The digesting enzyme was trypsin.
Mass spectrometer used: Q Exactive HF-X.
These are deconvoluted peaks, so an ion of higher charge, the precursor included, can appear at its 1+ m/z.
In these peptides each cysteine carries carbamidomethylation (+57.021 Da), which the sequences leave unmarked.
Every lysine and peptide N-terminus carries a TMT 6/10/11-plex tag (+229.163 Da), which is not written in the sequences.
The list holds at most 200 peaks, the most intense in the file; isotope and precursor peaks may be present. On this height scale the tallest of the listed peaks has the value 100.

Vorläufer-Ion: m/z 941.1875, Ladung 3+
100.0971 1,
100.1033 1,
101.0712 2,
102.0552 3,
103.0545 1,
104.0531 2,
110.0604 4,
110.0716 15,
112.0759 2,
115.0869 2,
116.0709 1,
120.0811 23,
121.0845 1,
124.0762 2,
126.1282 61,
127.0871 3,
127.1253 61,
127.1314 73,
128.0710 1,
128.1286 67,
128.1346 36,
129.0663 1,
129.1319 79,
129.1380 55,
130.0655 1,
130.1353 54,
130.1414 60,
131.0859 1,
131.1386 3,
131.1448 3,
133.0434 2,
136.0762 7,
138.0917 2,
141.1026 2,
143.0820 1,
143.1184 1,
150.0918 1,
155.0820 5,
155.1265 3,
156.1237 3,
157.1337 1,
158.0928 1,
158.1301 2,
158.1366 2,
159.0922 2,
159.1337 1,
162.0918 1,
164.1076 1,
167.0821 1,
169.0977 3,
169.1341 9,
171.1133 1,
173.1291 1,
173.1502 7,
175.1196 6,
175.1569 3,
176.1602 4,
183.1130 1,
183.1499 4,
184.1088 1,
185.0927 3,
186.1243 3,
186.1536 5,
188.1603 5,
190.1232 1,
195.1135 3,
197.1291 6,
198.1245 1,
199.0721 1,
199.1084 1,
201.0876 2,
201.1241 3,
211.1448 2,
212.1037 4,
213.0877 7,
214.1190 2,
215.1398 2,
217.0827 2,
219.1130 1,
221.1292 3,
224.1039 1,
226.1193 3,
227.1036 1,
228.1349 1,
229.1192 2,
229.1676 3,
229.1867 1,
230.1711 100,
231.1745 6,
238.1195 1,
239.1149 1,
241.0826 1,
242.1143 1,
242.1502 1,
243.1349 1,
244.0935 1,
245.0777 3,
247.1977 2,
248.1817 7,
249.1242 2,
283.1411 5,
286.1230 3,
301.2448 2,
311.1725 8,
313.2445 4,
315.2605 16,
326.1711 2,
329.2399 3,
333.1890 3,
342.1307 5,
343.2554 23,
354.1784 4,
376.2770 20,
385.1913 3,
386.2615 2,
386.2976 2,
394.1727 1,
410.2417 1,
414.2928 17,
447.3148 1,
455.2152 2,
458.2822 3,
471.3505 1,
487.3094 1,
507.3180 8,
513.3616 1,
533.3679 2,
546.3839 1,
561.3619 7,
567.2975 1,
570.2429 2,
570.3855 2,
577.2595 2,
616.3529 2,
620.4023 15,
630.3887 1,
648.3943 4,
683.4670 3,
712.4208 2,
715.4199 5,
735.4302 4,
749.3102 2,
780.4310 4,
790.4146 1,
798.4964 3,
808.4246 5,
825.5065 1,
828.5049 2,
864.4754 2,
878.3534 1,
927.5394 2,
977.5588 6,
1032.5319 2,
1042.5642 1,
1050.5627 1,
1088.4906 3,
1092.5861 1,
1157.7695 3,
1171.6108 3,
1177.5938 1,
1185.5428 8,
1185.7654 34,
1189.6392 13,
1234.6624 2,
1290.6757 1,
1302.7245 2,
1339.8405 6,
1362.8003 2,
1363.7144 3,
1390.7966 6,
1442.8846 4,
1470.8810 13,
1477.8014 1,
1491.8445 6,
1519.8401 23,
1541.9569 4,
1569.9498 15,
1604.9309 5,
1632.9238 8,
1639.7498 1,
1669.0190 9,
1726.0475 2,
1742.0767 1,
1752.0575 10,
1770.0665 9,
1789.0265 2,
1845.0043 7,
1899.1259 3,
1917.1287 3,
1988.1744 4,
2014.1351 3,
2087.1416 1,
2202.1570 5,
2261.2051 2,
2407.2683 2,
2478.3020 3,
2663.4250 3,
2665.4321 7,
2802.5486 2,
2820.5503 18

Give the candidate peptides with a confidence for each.
IAFSCPQKELPDLEDLMK
Probability correct: 99%
Runners-up: none in contention

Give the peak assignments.
230.1711 [intact tag], 129.1319 [reporter ion], 127.1314 [reporter ion], 128.1286 [reporter ion], 127.1253 [reporter ion], 126.1282 [reporter ion], 130.1414 [reporter ion], 129.1380 [reporter ion], 130.1353 [reporter ion], 128.1346 [reporter ion], 1519.8401 [b9], 120.0811 [F immonium], 343.2554 [b1], 376.2770 [y1], 414.2928 [b2], 315.2605 [a1], 620.4023 [y3], 1189.6392 [y8], 1632.9238 [b10], 507.3180 [y2], 561.3619 [b3], 1845.0043 [b12], 977.5588 [y6], 1390.7966 [b8], 1491.8445 [a9], 231.1745 [intact tag isotope], 808.4246 [b5], 2202.1570 [b15], 1604.9309 [a10], 648.3943 [b4], 735.4302 [y4], 780.4310 [a5], 131.1386 [reporter ion], 102.0552 [E immonium], 131.1448 [reporter ion], 2014.1351 [y13], 386.2976 [a2], 1302.7245 [y9], 133.0434 [C(cam) immonium], 1362.8003 [a8], 570.2429 [int. PDLED], 864.4754 [y5], 104.0531 [M immonium], 101.0712 [Q immonium], 326.1711 [int. LPD], 712.4208 [int. PQKE], 533.3679 [a3], 2261.2051 [y15], 455.2152 [int. ELPD], 1789.0265 [y11], 2087.1416 [b14], 1092.5861 [y7], 825.5065 [int. PQKEL], 630.3887 [b4-H2O], 790.4146 [b5-H2O], 121.0845 [F immonium isotope]

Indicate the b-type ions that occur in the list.
b1, b2, b3, b4, b5, b8, b9, b10, b12, b14 and b15.

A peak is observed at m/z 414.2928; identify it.
The signal at m/z 414.2928 corresponds to b2, namely the first 2 residues (IA), charge 1+.

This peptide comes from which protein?
Glyoxalase domain-containing protein 4 (GLOD4, Q9HC38), residues 217 to 234.

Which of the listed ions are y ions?
y1, y2, y3, y4, y5, y6, y7, y8, y9, y11, y13 and y15.